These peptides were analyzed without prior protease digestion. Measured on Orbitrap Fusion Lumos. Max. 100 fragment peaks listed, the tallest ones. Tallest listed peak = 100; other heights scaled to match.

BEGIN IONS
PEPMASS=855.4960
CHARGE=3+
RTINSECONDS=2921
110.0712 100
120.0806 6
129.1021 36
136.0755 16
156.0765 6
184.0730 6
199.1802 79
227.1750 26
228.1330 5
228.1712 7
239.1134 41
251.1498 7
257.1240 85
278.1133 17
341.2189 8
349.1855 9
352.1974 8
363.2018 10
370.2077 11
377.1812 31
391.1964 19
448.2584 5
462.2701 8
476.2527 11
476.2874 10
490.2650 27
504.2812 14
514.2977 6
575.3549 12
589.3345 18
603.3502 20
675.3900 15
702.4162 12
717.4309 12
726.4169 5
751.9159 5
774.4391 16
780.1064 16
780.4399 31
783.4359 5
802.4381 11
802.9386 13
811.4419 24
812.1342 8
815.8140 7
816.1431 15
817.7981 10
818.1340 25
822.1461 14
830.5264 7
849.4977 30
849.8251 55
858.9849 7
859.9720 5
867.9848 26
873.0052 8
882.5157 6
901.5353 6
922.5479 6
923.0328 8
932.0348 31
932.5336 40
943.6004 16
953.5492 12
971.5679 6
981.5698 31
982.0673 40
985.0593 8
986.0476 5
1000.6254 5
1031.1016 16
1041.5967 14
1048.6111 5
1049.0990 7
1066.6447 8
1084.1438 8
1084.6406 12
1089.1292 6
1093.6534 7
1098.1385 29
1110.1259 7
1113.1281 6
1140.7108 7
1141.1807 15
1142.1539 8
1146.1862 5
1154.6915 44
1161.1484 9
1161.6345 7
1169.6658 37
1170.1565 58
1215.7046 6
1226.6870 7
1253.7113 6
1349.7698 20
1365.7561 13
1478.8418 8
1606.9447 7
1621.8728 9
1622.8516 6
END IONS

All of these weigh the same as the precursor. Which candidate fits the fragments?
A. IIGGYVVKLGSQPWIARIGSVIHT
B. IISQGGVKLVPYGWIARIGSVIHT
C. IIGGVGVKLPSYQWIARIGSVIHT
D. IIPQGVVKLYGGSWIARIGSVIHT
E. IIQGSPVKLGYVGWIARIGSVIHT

Option A. Matched b and y ions per candidate: 27 for A, 11 for B, 13 for C, 11 for D and 12 for E.

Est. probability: 99%
Annotated peaks: immonium H (110.0712), immonium Y (136.0755), a2 (199.1802), b2 (227.1750), int. IGG (228.1330), int. VK (228.1712), y2-H2O (239.1134), int. IH (251.1498), y2 (257.1240), int. GGY (278.1133), b4 (341.2189), y3-H2O (352.1974), y3 (370.2077), int. GGYV (377.1812), int. IGGY (391.1964), a5 (476.2874), b5 (504.2812), a6 (575.3549), b6 (603.3502), y12++ (675.3900), b7 (702.4162), y7 (726.4169), y22+++ (780.1064), y22+++ isotope (780.4399), y15-H2O++ (802.4381), y15-NH3++ (802.9386), y15++ (811.4419), y23+++ (817.7981), y23+++ isotope (818.1340), b8 (830.5264), precursor-H2O+++ (849.4977), precursor-NH3+++ (849.8251), y16-H2O++ (858.9849), y16++ (867.9848), y8 (882.5157), y17-H2O++ (923.0328), y17++ (932.0348), y17++ isotope (932.5336), b9 (943.6004), y9 (953.5492), y18++ (981.5698), y18++ isotope (982.0673), b10 (1000.6254), y19++ (1031.1016), b20++ (1048.6111), y10 (1066.6447), b21-H2O++ (1089.1292), b21++ (1098.1385), b22-NH3++ (1146.1862), b22++ (1154.6915), y22-NH3++ (1161.1484), y22++ (1169.6658), b12 (1215.7046), y12 (1349.7698), y15 (1621.8728)